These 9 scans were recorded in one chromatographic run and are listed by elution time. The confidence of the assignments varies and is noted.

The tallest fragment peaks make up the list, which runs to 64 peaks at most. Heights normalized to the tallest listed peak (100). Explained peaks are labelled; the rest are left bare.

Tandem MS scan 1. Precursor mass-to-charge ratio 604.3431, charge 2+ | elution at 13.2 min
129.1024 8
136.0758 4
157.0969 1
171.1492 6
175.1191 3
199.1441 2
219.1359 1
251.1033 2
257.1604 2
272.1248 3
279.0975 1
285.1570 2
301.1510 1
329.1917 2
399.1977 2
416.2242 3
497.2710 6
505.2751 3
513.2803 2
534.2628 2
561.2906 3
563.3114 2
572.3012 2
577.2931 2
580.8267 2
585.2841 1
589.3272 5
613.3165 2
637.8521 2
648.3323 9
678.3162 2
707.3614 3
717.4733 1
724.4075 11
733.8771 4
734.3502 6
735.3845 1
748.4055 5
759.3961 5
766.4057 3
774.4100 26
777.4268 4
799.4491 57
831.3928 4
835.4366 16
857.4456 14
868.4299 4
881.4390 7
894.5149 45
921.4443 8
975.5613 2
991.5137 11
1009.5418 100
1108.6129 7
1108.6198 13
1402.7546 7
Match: unknown

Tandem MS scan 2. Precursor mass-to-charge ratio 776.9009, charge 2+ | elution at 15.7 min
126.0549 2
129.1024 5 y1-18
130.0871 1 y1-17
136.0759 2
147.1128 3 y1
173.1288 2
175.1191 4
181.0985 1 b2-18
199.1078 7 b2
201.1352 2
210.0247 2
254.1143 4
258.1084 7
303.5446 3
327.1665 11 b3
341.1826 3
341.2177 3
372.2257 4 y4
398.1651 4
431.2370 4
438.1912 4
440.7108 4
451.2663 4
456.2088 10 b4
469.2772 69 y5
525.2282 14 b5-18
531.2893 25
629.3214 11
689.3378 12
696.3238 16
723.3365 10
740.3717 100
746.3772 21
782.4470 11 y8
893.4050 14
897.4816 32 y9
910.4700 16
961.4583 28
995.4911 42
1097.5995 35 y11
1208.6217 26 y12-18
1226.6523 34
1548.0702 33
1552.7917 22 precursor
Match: [Formyl]-AVQESIDANKPPGAK (0.85)
Bonds covered: 8 of 14

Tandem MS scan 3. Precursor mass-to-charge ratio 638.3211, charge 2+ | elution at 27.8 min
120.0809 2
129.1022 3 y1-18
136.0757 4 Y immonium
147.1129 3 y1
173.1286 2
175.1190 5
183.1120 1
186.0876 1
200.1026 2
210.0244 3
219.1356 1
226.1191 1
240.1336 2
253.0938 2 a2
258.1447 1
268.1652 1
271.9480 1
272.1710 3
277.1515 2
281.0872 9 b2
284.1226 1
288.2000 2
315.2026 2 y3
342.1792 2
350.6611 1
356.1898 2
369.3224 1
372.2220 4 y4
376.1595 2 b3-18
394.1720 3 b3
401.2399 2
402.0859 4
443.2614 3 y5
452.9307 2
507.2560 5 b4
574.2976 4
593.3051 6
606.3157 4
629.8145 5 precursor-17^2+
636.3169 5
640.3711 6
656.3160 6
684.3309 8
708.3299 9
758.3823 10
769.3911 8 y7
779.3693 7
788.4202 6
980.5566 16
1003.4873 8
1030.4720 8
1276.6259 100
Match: [Formyl]-DHIIYYAGPAK (0.85)
Bonds covered: 7 of 10

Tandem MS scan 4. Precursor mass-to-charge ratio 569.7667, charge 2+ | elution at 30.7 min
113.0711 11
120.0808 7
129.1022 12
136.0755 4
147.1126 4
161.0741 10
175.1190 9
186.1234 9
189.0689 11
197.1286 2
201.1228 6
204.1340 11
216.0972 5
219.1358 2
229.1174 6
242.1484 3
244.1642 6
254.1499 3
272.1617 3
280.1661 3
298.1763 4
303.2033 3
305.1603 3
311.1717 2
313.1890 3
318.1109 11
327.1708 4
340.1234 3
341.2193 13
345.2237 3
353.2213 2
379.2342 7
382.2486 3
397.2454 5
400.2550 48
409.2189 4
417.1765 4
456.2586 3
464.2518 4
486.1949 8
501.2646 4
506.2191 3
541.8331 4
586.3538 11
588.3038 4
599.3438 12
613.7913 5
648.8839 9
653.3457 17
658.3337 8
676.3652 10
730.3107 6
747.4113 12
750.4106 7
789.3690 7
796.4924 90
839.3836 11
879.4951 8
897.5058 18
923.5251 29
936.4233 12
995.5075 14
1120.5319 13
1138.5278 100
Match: no peptide assigned

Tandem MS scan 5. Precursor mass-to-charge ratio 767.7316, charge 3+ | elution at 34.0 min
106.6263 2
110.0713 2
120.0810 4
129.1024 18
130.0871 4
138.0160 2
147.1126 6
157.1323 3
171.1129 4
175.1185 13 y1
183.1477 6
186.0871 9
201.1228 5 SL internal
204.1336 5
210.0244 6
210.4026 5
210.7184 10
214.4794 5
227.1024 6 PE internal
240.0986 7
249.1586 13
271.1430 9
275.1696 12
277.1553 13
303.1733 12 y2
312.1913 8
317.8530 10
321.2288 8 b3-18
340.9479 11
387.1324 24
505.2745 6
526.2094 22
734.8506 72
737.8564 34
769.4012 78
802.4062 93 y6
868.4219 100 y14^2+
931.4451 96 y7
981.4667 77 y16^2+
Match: KPLPEPYESSLKELQEEQR with an M+1 precursor (0.90)
Bonds covered: 6 of 18

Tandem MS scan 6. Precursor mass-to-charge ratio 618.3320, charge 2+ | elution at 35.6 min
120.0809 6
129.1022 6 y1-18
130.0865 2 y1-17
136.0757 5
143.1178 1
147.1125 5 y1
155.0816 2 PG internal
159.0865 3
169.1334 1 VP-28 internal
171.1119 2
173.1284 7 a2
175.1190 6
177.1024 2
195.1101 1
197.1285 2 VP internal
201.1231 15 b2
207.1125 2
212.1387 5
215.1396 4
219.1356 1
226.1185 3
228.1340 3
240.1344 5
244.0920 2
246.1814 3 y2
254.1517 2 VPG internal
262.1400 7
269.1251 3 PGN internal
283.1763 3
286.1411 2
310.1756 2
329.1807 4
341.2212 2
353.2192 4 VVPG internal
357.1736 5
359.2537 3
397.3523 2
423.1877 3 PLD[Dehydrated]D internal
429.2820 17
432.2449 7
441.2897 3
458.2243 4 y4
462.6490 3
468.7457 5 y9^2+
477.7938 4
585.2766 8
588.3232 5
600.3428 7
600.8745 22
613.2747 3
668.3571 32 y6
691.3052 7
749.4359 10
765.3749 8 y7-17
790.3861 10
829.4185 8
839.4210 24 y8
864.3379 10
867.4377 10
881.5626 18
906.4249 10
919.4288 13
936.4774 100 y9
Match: TVVPGNPLD[Dehydrated]DVK (0.45); else TVVPGNPLDD[Dehydrated]VK (0.45)

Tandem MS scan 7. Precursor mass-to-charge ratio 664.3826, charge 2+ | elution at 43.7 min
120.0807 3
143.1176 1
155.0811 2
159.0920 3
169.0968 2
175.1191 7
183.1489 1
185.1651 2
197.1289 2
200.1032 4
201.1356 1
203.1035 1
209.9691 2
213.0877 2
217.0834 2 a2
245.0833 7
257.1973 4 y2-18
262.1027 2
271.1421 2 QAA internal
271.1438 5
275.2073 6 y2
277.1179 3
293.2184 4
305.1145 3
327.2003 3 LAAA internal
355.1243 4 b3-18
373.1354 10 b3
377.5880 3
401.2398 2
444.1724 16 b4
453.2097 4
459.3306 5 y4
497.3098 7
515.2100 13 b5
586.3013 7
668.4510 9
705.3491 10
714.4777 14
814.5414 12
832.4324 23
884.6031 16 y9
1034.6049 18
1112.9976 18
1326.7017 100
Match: [Formyl]-SEQAAVLAAAIKK (0.85)
Bonds covered: 5 of 12

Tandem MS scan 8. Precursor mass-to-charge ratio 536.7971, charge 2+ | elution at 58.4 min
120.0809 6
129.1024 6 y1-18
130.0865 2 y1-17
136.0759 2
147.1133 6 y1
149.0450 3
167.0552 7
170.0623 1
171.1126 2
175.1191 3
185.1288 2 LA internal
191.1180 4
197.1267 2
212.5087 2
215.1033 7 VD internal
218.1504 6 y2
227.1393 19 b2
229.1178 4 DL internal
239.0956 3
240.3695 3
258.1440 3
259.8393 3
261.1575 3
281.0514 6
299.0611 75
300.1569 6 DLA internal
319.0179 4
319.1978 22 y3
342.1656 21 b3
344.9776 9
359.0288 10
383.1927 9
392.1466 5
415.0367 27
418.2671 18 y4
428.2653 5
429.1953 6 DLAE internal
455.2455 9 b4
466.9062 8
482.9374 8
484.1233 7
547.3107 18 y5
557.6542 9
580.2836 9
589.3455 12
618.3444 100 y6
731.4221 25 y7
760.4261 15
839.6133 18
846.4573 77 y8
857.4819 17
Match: [Formyl]-VVDLAEVTAK (0.80)

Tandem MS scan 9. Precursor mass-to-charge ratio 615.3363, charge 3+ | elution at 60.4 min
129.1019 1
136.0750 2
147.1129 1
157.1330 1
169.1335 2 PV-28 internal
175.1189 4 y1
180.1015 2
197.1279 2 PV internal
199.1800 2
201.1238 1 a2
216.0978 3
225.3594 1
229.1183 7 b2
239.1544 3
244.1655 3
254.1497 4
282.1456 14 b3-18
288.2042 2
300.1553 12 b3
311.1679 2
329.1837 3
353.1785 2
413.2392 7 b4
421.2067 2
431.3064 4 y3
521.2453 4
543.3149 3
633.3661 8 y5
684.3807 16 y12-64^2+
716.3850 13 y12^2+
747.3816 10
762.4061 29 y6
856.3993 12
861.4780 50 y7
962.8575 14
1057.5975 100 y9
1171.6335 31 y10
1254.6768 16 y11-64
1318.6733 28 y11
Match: [Formyl]-LSALIM[Oxidation]NPVVESDKKR (0.85)
Bonds covered: 11 of 15

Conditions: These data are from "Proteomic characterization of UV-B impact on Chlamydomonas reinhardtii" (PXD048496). The sample derives from Chlamydomonas reinhardtii. Cells disrupted with glass beads; membrane-enriched pellet solubilized in SDS/Laemmli, stacked in NuPAGE gel, in-gel trypsin digestion; nanoLC-MS/MS on a C18 column with 120-min gradient, Q Exactive HF, label-free. The sample: material: cells, membrane-enriched pellet; treatment: UV-B; time: 16 h; medium: High Salt Medium. The enzyme used for digestion was trypsin. The experiment used Q Exactive HF as its mass spectrometer.